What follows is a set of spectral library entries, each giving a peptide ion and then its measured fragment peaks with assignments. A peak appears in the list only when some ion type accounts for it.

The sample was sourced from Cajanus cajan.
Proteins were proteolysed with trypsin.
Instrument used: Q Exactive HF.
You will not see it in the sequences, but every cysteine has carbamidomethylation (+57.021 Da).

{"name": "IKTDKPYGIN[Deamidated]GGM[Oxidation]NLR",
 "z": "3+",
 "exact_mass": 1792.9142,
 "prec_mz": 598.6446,
 "peak_mz": [1208.571, 1144.571, 1112.526, 1111.518, 1047.518, 948.457, 903.495, 891.435, 884.458, 778.351, 777.379, 776.871, 744.875, 714.354, 663.323, 604.790, 572.793, 546.255, 542.306, 473.270, 402.247, 345.176, 327.166, 318.146, 242.186, 175.119, 136.075],
 "abundance": [55, 100, 8, 7, 17, 25, 16, 6, 29, 49, 7, 7, 7, 81, 45, 7, 5, 5, 7, 7, 6, 15, 17, 8, 9, 20, 14],
 "ann": ["y11", "y11-CH4SO", "y10 iso1", "y10", "y10-CH4SO", "y9", "b8", "y8", "y9-CH4SO", "y7", "y14++ iso1", "y14++", "y14-CH4SO++", "y7-CH4SO", "y6", "y11++", "y11-CH4SO++", "int. PYGIN[Deamidated]", "y5-CH4SO", "int. KTDK", "y3", "int. KTD", "int. KTD-H2O", "int. PYG", "b2", "y1", "immonium Y"]}
Chance of being right: 99%

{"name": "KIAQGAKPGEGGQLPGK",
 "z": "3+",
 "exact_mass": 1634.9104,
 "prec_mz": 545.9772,
 "peak_mz": [1067.579, 939.492, 922.456, 842.435, 697.874, 656.372, 526.224, 470.246, 414.272, 341.144, 328.161, 301.187, 295.212, 283.176, 257.125, 243.109, 242.187, 224.176, 204.134, 200.103, 155.082, 147.113, 130.086],
 "abundance": [10, 57, 7, 10, 23, 8, 8, 9, 6, 6, 21, 100, 5, 8, 21, 9, 6, 6, 27, 9, 7, 23, 8],
 "ann": ["y11", "y10", "y10-NH3", "y9", "y15++", "y7", "int. PGEGGQ", "y10++", "y4", "int. PGEG", "int. AQGA", "y3", "b3-H2O", "y3-H2O", "int. AQG", "int. GGQ", "b2", "b2-H2O", "y2", "int. AQ", "int. PG", "y1", "y1-NH3"]}
Chance of being right: 99%

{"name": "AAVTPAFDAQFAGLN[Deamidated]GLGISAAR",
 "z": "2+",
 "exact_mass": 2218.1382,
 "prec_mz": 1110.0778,
 "peak_mz": [1876.964, 1779.897, 1708.854, 1561.797, 1544.781, 1446.772, 1376.737, 1375.733, 1248.679, 1247.674, 1101.611, 1100.607, 1083.589, 1029.570, 972.549, 859.463, 755.369, 744.437, 727.415, 726.426, 687.416, 630.289, 574.330, 502.230, 493.278, 462.199, 431.193, 422.242, 417.214, 405.179, 404.226, 387.200, 369.214, 347.172, 343.198, 334.140, 325.188, 317.193, 316.165, 315.130, 298.177, 272.160, 270.145, 263.103, 254.150, 252.134, 246.156, 242.150, 201.124, 200.103, 199.108, 183.113, 175.119, 173.128, 171.113, 169.097, 143.082, 141.102],
 "abundance": [16, 2, 8, 23, 5, 22, 27, 16, 58, 40, 49, 43, 2, 52, 7, 25, 2, 100, 2, 2, 2, 14, 17, 11, 4, 5, 38, 2, 5, 2, 20, 2, 4, 2, 19, 6, 7, 6, 13, 2, 5, 8, 11, 2, 6, 2, 2, 27, 24, 4, 6, 4, 9, 2, 5, 24, 9, 10],
 "ann": ["y19", "y18", "y17", "y16", "y16-NH3", "y15", "y14 iso1", "y14", "y13 iso1", "y13", "y12 iso1", "y12", "y12-NH3", "y11", "y10", "y9", "b8-H2O", "y8", "y8-NH3", "y8-H2O", "y7", "int. PAFDAQ", "y6", "int. PAFDA", "b6-H2O", "int. FDAQ", "int. PAFD", "b5-H2O", "int. TPAF", "int. AFDA", "y4", "y4-NH3", "int. AVTP", "int. AQF", "b4", "int. AFD", "b4-H2O", "y3", "int. PAF", "int. DAQ", "int. VTP", "int. AVT", "int. TPA", "int. FD", "int. AVT-H2O", "int. TPA-H2O", "y2", "b3", "int. VT", "int. AQ", "int. TP", "int. VT-H2O", "y1", "int. VT-CO", "int. AV", "int. PA", "b2", "int. PA-CO"]}
Chance of being right: 99%